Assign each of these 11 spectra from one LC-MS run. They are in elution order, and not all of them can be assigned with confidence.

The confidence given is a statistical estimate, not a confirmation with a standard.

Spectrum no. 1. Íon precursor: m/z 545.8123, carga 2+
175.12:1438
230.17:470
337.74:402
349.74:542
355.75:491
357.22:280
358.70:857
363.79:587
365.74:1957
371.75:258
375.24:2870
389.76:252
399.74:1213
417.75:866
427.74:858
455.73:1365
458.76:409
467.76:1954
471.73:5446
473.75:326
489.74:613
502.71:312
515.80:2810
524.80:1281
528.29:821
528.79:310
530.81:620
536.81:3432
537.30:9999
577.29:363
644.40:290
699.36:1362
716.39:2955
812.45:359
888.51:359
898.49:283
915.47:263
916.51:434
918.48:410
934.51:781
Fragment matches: y(1) = 175.12, intact tag = 230.17, y(3)-H2O = 357.22, b(4)++ = 358.70, y(3) = 375.24, b(6)++ = 458.76, p-H2O++ = 536.81, p-NH3++ = 537.30, y(5) = 577.29, b(4)-NH3 = 699.36, b(4) = 716.39, b(5)-NH3 = 812.45, a(6) = 888.51, b(6)-H2O = 898.49, b(6) = 916.51
Top hit: [TMT6plex]-QRSDLSR (confidence 0.50) or another sequence or form (confidence 0.50)

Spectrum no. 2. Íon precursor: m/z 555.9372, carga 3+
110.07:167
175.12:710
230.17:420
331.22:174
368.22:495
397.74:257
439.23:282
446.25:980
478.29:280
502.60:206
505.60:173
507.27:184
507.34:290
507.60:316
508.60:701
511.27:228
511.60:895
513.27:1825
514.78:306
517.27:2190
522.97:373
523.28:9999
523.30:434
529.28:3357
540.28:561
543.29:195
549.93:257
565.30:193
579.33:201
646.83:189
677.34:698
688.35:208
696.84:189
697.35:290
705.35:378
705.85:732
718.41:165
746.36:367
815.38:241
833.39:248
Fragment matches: imm H = 110.07, y(1) = 175.12, intact tag = 230.17, b(1) = 331.22, b(4)++ = 368.22, y(3) = 439.23, b(6)-H3PO4++ = 446.25, b(2) = 478.29, b(7)-H3PO4++ = 514.78, p-H3PO4+++ = 523.28, y(4) = 540.28, p-H2O+++ = 549.93, b(8)-H3PO4++ = 565.30, b(3) = 579.33, b(9)-H3PO4++ = 646.83, y(5) = 677.34, b(10)-H3PO4++ = 697.35, b(4)-NH3 = 718.41, y(7)-H3PO4 = 833.39
Top hit: [TMT6plex]-TFTRSS[Phospho]HTYTR (confidence 0.65) or [TMT6plex]-TFTRS[Phospho]SHTYTR (confidence 0.35)
From protein: Filamin-C (Flnc, Q8VHX6); Species: Mus musculus

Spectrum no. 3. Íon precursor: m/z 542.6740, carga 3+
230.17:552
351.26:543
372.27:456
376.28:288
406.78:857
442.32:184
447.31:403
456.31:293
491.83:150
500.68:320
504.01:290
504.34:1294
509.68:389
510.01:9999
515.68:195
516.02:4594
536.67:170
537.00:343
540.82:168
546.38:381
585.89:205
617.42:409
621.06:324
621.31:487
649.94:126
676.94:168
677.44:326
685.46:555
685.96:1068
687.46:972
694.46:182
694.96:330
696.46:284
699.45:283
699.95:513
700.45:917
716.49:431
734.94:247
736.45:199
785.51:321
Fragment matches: intact tag = 230.17, b(2)++ = 372.27, y(1) = 376.28, b(3)-H3PO4++ = 406.78, y(2) = 447.31, b(4)-H3PO4++ = 456.31, b(5)-H3PO4++ = 491.83, p-H3PO4+++ = 510.01, p-H2O+++ = 536.67, p-NH3+++ = 537.00, b(5)++ = 540.82, y(3) = 546.38, y(4) = 617.42, y(5) = 716.49, y(6)-H3PO4 = 785.51
Top hit: [TMT6plex]-K[TMT6plex]RS[Phospho]VAVAK[TMT6plex] (confidence 0.99)
Calculated monoisotopic mass: 1624.9998 Da; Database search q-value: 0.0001; From protein: ATP-sensitive inward rectifier potassium channel 11 (Kcnj11, Q61743); Species: Mus musculus

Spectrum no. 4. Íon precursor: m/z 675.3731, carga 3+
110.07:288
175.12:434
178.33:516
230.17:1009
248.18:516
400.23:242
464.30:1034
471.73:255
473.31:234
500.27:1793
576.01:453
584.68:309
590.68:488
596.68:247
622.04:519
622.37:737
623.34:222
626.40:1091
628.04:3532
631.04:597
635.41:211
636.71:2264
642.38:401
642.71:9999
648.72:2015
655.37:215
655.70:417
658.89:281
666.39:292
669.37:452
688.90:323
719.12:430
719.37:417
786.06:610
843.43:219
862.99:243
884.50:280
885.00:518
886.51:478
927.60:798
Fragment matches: y(1) = 175.12, intact tag = 230.17, y(3) = 400.23, b(5)-H3PO4++ = 464.30, y(9)++ = 500.27, p-H3PO4+++ = 642.71, p-H2O+++ = 669.37, b(5)-H3PO4 = 927.60
Top hit: [TMT6plex]-LK[TMT6plex]GTS[Phospho]PSSATRPQR (confidence 0.55) or [TMT6plex]-LK[TMT6plex]GT[Phospho]SPSSATRPQR (confidence 0.05) or another sequence or form (confidence 0.40)

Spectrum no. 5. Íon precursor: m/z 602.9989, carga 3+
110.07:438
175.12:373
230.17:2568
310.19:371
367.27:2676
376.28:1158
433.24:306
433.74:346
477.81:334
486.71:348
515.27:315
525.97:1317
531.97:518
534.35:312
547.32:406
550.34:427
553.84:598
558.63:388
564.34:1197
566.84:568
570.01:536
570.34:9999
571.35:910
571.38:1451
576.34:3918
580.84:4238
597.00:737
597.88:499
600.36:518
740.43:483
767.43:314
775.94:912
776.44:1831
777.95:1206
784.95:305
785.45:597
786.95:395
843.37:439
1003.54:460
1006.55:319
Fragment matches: intact tag = 230.17, y(1) = 376.28, b(3)-H3PO4 = 515.27, y(3) = 550.34, p-H3PO4+++ = 570.34, p-H2O+++ = 597.00, y(7)++ = 597.88
Top hit: [TMT6plex]-SES[Phospho]K[TMT6plex]SSISSK[TMT6plex] (confidence 0.50) or [TMT6plex]-S[Phospho]ESK[TMT6plex]SSISSK[TMT6plex] (confidence 0.30) or [TMT6plex]-SESK[TMT6plex]SS[Phospho]ISSK[TMT6plex] (confidence 0.05) or another sequence or form (confidence 0.15)
From protein: Junctophilin-1 (Jph1, Q9ET80); Species: Mus musculus

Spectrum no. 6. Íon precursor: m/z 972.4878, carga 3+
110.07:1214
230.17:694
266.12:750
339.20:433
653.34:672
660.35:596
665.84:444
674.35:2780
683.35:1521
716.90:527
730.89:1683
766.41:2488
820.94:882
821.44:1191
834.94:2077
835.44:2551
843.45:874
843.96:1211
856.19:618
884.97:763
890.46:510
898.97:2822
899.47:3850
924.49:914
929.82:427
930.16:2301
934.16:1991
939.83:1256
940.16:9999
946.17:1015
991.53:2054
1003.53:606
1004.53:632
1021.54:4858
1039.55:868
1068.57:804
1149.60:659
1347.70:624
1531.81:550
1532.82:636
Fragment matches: imm H = 110.07, intact tag = 230.17, internal QPL = 339.20, b(10)-NH3++ = 665.84, b(10)++ = 674.35, y(7)-H3PO4 = 683.35, b(11)++ = 730.89, b(12)++ = 766.41, b(13)++ = 834.94, b(13)++ isotope = 835.44, b(14)-NH3++ = 890.46, b(14)++ = 898.97, b(14)++ isotope = 899.47, y(9)-H3PO4 = 924.49, p-H3PO4+++ = 939.83, y(10)-H3PO4 = 1021.54, y(11)-H3PO4 = 1149.60, b(10) = 1347.70, b(12) = 1531.81, b(12) isotope = 1532.82
Top hit: [TMT6plex]-QGHREPVQGEIAHQPLQPTGPS[Phospho]SR (confidence 0.45) or [TMT6plex]-QGHREPVQGEIAHQPLQPTGPSS[Phospho]R (confidence 0.25) or [TMT6plex]-QGHREPVQGEIAHQPLQPT[Phospho]GPSSR (confidence 0.20)
From protein: Histidine-rich calcium-binding protein (Hrc, Q9WVE4); Species: Mus musculus

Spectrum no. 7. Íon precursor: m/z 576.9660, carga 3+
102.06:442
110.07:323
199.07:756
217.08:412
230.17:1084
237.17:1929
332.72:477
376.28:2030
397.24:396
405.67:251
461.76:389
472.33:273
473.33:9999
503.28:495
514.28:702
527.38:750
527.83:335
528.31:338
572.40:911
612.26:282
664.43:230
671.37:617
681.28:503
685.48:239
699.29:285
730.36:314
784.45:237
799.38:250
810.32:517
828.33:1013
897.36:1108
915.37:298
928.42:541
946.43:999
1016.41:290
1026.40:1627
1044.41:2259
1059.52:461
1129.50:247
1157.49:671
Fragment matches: imm E = 102.06, internal SE-H2O = 199.07, internal SE = 217.08, intact tag = 230.17, y(2)++ = 237.17, y(1) = 376.28, y(2) = 473.33, b(3)-H3PO4 = 514.28, y(3) = 572.40, b(3) = 612.26, b(4)-H2O = 681.28, y(4) = 685.48, b(4) = 699.29, b(5)-H3PO4 = 730.36, b(5)-H2O = 810.32, b(5) = 828.33, b(6)-H2O = 897.36, b(6) = 915.37, b(7)-H3PO4 = 946.43, a(7) = 1016.41, b(7)-H2O = 1026.40, b(7) = 1044.41, b(8)-H3PO4 = 1059.52, a(8) = 1129.50, b(8) = 1157.49
Top hit: [TMT6plex]-SS[Phospho]QSESEIVPK[TMT6plex] (confidence 0.55) or [TMT6plex]-S[Phospho]SQSESEIVPK[TMT6plex] (confidence 0.40)
From protein: HBS1-like protein (Hbs1l, Q69ZS7); Species: Mus musculus

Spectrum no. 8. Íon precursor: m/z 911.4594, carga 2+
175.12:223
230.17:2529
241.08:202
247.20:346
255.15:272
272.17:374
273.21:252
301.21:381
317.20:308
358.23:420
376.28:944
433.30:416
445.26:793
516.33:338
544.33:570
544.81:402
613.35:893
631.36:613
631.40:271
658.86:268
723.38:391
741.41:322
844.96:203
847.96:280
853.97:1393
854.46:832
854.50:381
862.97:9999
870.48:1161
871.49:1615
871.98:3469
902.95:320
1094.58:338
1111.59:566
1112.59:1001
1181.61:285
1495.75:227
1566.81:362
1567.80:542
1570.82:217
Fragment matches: y(1) = 175.12, intact tag = 230.17, y(2)-NH3 = 255.15, y(2) = 272.17, a(1) = 273.21, b(1) = 301.21, b(2) = 358.23, b(3) = 445.26, a(4) = 516.33, b(4) = 544.33, b(5)-H3PO4 = 613.35, b(8)-H3PO4 = 854.46, y(7) = 870.48, p-NH3++ = 902.95, y(10) = 1111.59
Top hit: [TMT6plex]-AGSVS[Phospho]PGSPPYLQPR (confidence 0.75) or [TMT6plex]-AGSVSPGS[Phospho]PPYLQPR (confidence 0.25)
From protein: Tensin-2 (Tns2, Q8CGB6); Species: Mus musculus

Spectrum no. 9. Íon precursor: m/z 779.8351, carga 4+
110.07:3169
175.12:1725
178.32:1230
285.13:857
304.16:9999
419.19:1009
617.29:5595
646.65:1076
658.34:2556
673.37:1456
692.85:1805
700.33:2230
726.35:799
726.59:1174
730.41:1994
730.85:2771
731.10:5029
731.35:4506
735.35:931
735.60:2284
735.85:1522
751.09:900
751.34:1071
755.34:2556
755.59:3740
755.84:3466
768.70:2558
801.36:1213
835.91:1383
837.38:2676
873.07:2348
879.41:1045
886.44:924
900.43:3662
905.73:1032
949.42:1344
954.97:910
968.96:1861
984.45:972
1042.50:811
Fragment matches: imm H = 110.07, y(1) = 175.12, internal HF = 285.13, y(2) = 304.16, y(5) = 617.29, b(9)++ = 658.34, b(4) = 673.37, b(10)-H3PO4++ = 692.85, y(6)-H3PO4 = 700.33, p-H3PO4++++ = 755.34, p-H3PO4++++ isotope = 755.59, p-H3PO4++++ 2nd isotope = 755.84, b(13)-H3PO4++ = 835.91, y(7)-H3PO4 = 837.38, b(14)-H3PO4++ = 900.43, b(14)++ = 949.42, b(15)-H3PO4++ = 968.96, y(8)-H3PO4 = 984.45, b(16)-H3PO4++ = 1042.50
Top hit: [TMT6plex]-NLSELEREDS[Phospho]TANEHFHT[Phospho]PTDER (confidence 0.95) or [TMT6plex]-NLSELEREDST[Phospho]ANEHFHT[Phospho]PTDER (confidence 0.05)
Calculated monoisotopic mass: 3115.3124 Da; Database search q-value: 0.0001

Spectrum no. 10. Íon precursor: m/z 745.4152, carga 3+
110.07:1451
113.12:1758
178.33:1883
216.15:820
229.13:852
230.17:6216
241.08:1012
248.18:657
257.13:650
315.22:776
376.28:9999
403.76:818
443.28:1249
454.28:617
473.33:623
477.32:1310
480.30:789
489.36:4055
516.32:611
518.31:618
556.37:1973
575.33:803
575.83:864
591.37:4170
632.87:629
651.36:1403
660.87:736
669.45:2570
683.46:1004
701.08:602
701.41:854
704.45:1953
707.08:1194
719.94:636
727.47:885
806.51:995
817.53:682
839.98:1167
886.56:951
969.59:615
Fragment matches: imm H = 110.07, intact tag = 230.17, y(1) = 376.28, b(6)++ = 454.28, y(2) = 477.32, b(7)++ = 518.31, b(8)++ = 575.33, b(8)++ isotope = 575.83, y(3) = 591.37, b(4) = 683.46, y(4) = 704.45, y(5) = 817.53, y(6)-H3PO4 = 886.56
Top hit: [TMT6plex]-VQLLHSQNTS[Phospho]LINTK[TMT6plex] (confidence 0.90) or [TMT6plex]-VQLLHSQNT[Phospho]SLINTK[TMT6plex] (confidence 0.10)
Calculated monoisotopic mass: 2233.2237 Da; From protein: Myosin, heavy polypeptide 13, skeletal muscle (Myh13, B1AR69); Species: Mus musculus

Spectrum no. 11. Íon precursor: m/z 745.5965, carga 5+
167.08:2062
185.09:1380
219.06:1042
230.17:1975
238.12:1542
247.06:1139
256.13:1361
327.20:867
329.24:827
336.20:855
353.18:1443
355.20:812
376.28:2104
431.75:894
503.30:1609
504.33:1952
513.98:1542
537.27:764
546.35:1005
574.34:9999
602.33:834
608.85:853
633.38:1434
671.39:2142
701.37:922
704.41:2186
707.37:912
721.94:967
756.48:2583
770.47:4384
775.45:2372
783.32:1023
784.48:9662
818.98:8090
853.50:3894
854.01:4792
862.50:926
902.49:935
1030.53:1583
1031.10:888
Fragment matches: internal PS-H2O = 167.08, internal PS = 185.09, internal PC[Methylthio]-CO = 219.06, intact tag = 230.17, internal SAP-H2O = 238.12, internal PC[Methylthio] = 247.06, internal SAP = 256.13, b(1) = 329.24, internal PSPA = 353.18, internal PSAV = 355.20, y(1) = 376.28, b(3) = 503.30, y(2) = 504.33, y(10)+++ = 513.98, internal PSPSPA = 537.27, a(4) = 546.35, b(4) = 574.34, y(3) = 633.38, b(5) = 671.39, y(4) = 704.41, y(9)++ = 721.94, a(6) = 756.48, y(10)++ = 770.47, y(5) = 775.45, b(6) = 784.48, y(12)-H3PO4++ = 853.50, y(12)-H3PO4++ isotope = 854.01, y(12)++ = 902.49, b(8) = 1030.53
Top hit: [TMT6plex]-VSSAPIPC[Methylthio]PSPSPAPSAVPS[Phospho]PPK[TMT6plex]NVAAEQK[TMT6plex] (confidence 0.85) or another sequence or form (confidence 0.15)
Calculated monoisotopic mass: 3722.9385 Da; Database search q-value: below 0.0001; From protein: BAG family molecular chaperone regulator 3 (Bag3, Q9JLV1); Species: Mus musculus

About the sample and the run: The material is from Mus musculus. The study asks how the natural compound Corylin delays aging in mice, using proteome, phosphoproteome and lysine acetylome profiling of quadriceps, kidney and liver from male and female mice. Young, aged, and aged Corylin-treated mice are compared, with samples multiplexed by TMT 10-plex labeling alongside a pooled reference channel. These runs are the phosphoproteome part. The protein sample was treated with trypsin for digestion. These spectra were measured on Orbitrap Fusion Lumos.